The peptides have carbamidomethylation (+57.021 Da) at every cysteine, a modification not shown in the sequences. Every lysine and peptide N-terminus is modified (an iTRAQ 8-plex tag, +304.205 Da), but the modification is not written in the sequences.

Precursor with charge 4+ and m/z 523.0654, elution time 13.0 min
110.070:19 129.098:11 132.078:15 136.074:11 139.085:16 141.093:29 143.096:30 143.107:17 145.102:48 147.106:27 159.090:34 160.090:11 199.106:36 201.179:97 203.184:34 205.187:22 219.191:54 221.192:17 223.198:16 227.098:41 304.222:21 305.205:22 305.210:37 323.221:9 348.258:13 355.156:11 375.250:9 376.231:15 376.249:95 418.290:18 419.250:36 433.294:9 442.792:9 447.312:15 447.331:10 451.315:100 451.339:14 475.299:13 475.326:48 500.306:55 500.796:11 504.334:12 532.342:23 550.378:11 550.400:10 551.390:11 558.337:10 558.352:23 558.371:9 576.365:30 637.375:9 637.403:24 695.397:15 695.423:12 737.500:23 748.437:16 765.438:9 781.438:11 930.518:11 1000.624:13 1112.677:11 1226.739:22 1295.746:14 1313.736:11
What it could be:
- KFDINSPEVK (confidence 0.99)
Modifications: only the fixed ones
Formula: C74[13C]21H157N22[15N]3O26
Bond coverage: 8 of 9
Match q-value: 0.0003
Protein match: Protein TIC 40, chloroplastic (Ahy_A01g004188, A0A445EVK2)
Position in protein: 255-264
Taxon: Arachis hypogaea
Residues whose order the peaks leave open: P7-E8
Matched peaks:
305.210  intact tag
442.792  b2^2+
451.315  y1
500.306  b3^2+
550.378  y2
737.500  b1
1112.677  b4
1226.739  b5
1295.746  b6-H2O
1313.736  b6

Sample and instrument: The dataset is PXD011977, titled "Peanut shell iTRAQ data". Derived from Arachis hypogaea. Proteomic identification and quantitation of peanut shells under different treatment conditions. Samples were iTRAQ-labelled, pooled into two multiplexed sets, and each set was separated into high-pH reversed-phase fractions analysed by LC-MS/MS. Experimental condition: run type: fraction series; material: shell; extract: high-pH reversed-phase peptide fraction; itraq channels: mixed treatment conditions. The peptides come from proteins digested with trypsin. The mass spectrometer was TripleTOF 5600.